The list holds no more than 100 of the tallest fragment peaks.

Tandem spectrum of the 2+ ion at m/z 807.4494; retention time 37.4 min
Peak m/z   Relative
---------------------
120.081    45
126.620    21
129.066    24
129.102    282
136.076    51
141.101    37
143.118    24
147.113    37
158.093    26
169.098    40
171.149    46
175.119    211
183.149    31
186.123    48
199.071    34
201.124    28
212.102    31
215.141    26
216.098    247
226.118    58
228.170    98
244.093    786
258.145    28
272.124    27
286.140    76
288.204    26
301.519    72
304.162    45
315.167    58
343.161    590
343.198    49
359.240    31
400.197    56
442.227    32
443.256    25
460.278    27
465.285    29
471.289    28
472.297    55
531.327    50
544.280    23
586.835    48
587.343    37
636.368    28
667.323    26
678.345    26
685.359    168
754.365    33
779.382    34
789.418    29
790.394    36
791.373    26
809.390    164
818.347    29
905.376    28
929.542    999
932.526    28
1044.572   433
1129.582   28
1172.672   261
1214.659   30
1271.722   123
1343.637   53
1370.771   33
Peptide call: [Carbamidomethyl]-GEVVKDPSTIATAIR, 70% or anything else, 30%
Peak assignments: 929.542 (y9), 244.093 (b2), 343.161 (b3), 1044.572 (y10), 1172.672 (y11), 216.098 (a2), 175.119 (y1), 685.359 (b6), 1271.722 (y12), 228.170 (internal VK), 286.140 (internal PST), 315.167 (a3), 531.327 (y5), 343.198 (internal VKD), 586.835 (y11^2), 442.227 (b4), 359.240 (y3), 636.368 (y12^2), 215.141 (internal TI), 288.204 (y2), 158.093 (y1-NH3), 443.256 (y4-NH3)

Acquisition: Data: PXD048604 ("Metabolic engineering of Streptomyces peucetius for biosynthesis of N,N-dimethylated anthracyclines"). The sample was prepared from Streptomyces peucetius subsp. caesius. Proteolysis: trypsin. Fragment spectra were generated by HCD and measured on Q Exactive HF.